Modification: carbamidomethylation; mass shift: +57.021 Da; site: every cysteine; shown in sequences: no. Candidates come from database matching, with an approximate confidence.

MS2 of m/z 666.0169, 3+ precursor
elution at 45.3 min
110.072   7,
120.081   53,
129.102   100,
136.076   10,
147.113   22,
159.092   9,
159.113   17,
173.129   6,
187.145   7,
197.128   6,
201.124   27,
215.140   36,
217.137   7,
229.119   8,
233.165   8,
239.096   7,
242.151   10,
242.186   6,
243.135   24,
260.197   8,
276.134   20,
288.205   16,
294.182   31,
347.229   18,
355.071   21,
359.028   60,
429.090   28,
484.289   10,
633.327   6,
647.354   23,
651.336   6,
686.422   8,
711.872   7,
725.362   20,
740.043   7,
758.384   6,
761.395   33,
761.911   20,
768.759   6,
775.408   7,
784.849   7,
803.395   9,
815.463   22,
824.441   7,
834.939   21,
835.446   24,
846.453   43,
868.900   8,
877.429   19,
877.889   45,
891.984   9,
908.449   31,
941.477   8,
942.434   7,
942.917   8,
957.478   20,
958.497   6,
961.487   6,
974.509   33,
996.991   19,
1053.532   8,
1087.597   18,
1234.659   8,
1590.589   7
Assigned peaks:
- y1 +K, 147.113
- y2 +L, 260.197
- y3 +S, 347.229
- y4 +H, 484.289
- y5 +Y, 647.354
- y6 +Q, 775.408
- y7 +A, 846.453
- y8 +Q, 974.509
- y9 +L, 1087.597
- y10 +F, 1234.659
- y14²⁺, 877.429
- y15²⁺ +K, 941.477
- b2 +IK, 242.186
- b5 +DEF, 633.327
- b6 +Q, 761.395
- b7 +F, 908.449
- y1-H2O, 129.102
- y6-NH3, 758.384
- y8-NH3, 957.478
- immonium H, 110.072
- immonium F, 120.081
- immonium Y, 136.076
Hits:
* IKDEFQFLQAQYHSLK at M+1 - high
PTMs: none; Elemental formula: C93H139N23O26; Monoisotopic mass: 1994.0262 Da; Matched intensity: 44%; Bond coverage: 13 of 15; Measured neutral mass: 1995.029 Da (M+1 peak)

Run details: Sample: Homo sapiens. The peptides result from digestion with trypsin. The experiment used HCD for fragmentation.